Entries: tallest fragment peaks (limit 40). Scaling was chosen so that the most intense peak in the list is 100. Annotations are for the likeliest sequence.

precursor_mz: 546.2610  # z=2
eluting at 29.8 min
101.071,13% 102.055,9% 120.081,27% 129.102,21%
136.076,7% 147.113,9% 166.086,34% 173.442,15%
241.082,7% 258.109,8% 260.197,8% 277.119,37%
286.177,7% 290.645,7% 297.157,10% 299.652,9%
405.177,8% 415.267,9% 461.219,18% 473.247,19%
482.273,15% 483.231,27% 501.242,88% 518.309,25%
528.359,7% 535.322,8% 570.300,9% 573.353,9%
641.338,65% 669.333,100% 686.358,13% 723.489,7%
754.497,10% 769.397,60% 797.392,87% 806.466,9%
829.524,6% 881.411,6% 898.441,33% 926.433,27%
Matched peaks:
y1 +F 166.086
b5 501.242
b6^2 +P 299.652
b7 +A 669.333
b8 +Q 797.392
b9 +E 926.433
y2-H2O 277.119
y3-H2O 405.177
b5-H2O 483.231
b6-H2O^2 290.645
a5 473.247
a7 641.338
a8 769.397
a9 898.441
int. QE 258.109
int. PAQ 297.157
imm(Q) 101.071
imm(E) 102.055
imm(F) 120.081
Best candidate: REAGSPAQEF (near certain)
Calculated mass: 1090.5043 Da | Backbone bonds with an ion: 5 of 9 | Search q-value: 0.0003 | From protein: Protein PRRC2B (PRRC2B, Q5JSZ5) | Protein positions: 609-618 | Observed mass: 1090.507 Da | Stretches of unproven order: R1-S5

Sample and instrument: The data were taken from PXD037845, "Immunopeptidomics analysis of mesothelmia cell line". The sample was obtained from Homo sapiens. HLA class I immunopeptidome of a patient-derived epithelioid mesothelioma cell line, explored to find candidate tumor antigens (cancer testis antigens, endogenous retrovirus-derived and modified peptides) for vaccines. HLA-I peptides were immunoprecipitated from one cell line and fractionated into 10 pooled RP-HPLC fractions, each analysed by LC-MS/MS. A protease was not used on the sample before the peptides were measured. Data were collected on Orbitrap Fusion.